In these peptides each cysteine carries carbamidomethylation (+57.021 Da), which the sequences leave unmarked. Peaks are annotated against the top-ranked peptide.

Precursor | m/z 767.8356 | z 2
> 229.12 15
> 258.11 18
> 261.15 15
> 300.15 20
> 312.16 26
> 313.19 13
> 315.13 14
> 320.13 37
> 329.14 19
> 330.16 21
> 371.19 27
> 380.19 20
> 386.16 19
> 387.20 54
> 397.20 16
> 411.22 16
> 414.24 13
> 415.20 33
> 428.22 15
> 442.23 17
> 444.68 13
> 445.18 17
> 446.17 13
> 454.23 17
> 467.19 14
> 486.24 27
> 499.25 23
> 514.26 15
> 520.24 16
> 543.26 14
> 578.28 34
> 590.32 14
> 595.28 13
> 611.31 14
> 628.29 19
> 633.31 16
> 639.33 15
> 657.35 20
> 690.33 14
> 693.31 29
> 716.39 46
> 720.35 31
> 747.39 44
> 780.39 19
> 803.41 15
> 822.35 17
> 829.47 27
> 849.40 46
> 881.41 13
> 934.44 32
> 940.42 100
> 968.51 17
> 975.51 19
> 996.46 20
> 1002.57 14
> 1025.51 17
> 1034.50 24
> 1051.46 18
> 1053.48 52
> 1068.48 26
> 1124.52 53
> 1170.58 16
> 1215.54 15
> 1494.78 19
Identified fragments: b3 (320.13); b4 (467.19); y4 (520.24); y5 (633.31); y6 (780.39); y7 (940.42); y8-17 (1051.46); y8 (1068.48); y9 (1215.54)
Call: GDFFQCFLEESR, probability 0.99
Elemental formula: C68H95N17O22S | Calculated monoisotopic mass: 1533.6558 Da | Matched intensity: 18% | Cleavages seen: 6 of 11 | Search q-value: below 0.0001 | Order taken from the database: G1-F3, E9-R12

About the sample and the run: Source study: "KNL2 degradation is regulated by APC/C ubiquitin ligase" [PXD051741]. Species of origin: Arabidopsis thaliana. Experimental condition: extract: IgG bead affinity purification, in-gel tryptic digest. Digestion: trypsin. MS instrument: maXis.